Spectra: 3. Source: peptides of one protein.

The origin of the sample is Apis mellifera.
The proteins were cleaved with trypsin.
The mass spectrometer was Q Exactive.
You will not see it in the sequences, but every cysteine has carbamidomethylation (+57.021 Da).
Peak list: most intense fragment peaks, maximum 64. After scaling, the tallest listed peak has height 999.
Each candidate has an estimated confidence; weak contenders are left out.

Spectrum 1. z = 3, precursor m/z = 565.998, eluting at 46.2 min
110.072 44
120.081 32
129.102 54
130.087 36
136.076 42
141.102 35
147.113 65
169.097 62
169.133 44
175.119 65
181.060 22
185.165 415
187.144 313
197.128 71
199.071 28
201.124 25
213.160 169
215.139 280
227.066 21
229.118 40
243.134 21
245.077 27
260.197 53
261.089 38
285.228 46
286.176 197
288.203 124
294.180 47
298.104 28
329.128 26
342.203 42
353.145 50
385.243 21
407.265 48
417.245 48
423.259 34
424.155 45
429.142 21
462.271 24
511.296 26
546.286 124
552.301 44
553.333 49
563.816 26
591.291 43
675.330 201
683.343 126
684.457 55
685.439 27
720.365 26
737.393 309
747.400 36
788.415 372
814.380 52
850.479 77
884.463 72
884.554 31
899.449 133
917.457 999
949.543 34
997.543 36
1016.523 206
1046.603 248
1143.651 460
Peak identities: 147.113 [y(1)], 260.197 [y(2)], 511.296 [y(4)], 737.393 [y(6)], 850.479 [y(7)], 949.543 [y(8)], 1046.603 [y(9)], 1143.651 [y(10)], 215.139 [b(2)], 286.176 [b(3)], 385.243 [b(4)], 553.333 [b(6)], 129.102 [y(1)-H2O], 130.087 [y(1)-NH3], 720.365 [y(6)-NH3], 563.816 [y(10)-NH3(2+)], 197.128 [b(2)-H2O], 187.144 [a(2)], 294.180 [internal PPV], 407.265 [internal PPVL], 462.271 [internal PAPPV], 591.291 [internal PENHL], 110.072 [immonium H]
Top candidate: TLAVPAPPVLPENHLK
Confidence: 0.99

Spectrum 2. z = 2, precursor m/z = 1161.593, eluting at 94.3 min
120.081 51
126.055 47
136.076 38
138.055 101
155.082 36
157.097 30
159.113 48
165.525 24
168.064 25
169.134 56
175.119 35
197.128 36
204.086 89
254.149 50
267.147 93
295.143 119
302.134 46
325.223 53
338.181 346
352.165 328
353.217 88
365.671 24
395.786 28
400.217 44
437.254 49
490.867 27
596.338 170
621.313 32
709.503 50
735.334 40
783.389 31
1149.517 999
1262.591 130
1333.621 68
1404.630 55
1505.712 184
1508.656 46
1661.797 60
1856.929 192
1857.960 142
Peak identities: 175.119 [y(1)], 338.181 [y(2)], 735.334 [y(6)], 1149.517 [y(10)], 1262.591 [y(11)], 1333.621 [y(12)], 1505.712 [y(14)], 1661.797 [y(16)], 1857.960 [y(18)], 295.143 [b(2)], 352.165 [b(3)], 267.147 [a(2)], 157.097 [internal VG], 169.134 [internal PV-CO], 197.128 [internal PV], 254.149 [internal PVG], 353.217 [internal PVGV], 120.081 [immonium F], 136.076 [immonium Y]
Top candidate: FFGLPVGVTAAIPTSENPADYR
Confidence: 0.99

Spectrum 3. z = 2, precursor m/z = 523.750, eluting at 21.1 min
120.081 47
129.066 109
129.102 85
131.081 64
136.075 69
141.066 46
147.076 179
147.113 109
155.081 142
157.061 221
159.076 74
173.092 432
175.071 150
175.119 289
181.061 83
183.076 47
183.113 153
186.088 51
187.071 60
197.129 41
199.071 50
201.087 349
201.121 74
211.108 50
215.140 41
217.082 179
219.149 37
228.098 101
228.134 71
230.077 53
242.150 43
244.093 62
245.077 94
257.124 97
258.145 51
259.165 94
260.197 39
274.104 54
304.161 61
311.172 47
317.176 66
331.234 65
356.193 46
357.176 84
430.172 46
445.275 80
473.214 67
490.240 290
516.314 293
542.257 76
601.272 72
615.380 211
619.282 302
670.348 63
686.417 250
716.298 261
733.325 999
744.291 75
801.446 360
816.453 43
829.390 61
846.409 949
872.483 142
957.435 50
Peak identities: 175.119 [y(1)], 304.161 [y(2)], 490.240 [y(3)], 619.282 [y(4)], 733.325 [y(5)], 846.409 [y(6)], 201.087 [b(2)], 473.214 [y(3)-NH3], 601.272 [y(4)-H2O], 716.298 [y(5)-NH3], 829.390 [y(6)-NH3], 957.435 [y(7)-H2O], 183.076 [b(2)-H2O], 173.092 [a(2)], 228.134 [internal IN], 244.093 [internal NE], 357.176 [internal EIN], 430.172 [internal NEW]
Top candidate: AEINEWER
Confidence: 0.99

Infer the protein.
Transferrin (Tsf1, Q86PH6).

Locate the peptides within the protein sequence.
FFGLPVGVTAAIPTSENPADYR (262-283), TLAVPAPPVLPENHLK (352-367), AEINEWER (618-625).

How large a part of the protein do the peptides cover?
6% of the protein: 46 of 712 residues.